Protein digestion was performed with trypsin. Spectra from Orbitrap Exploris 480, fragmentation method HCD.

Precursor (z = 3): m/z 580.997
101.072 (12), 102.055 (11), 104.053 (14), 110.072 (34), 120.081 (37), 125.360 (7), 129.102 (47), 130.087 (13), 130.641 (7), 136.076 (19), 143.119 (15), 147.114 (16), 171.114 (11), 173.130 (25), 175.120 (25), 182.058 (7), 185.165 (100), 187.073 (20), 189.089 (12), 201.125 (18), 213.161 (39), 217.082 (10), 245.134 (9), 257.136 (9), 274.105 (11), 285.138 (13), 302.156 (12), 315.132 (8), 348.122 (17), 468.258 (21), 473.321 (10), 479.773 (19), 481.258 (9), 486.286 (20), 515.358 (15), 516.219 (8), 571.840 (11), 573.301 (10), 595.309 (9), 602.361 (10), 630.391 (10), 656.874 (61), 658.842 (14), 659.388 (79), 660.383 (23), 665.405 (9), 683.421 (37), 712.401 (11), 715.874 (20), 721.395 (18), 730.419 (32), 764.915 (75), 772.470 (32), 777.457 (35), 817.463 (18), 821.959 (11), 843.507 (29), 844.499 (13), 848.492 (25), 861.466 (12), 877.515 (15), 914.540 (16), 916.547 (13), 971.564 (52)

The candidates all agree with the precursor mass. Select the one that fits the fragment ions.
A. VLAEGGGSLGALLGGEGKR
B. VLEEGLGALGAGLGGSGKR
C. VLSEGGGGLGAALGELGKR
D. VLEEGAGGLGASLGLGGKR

C

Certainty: high
Explained peaks:
102.055	immonium E
143.119	int(GL-CO)
171.114	int(GL)
173.130	int(LS-CO)
175.120	y1
185.165	a2
187.073	int(EG)
189.089	int(SE-CO)
201.125	int(LS)
213.161	b2
217.082	int(SE)
274.105	int(SEG)
473.321	y4
486.286	y10++
602.361	y5
656.874	y15++
659.388	y6
721.395	y16++
764.915	y17++
772.470	y7
843.507	y8
914.540	y9
971.564	y10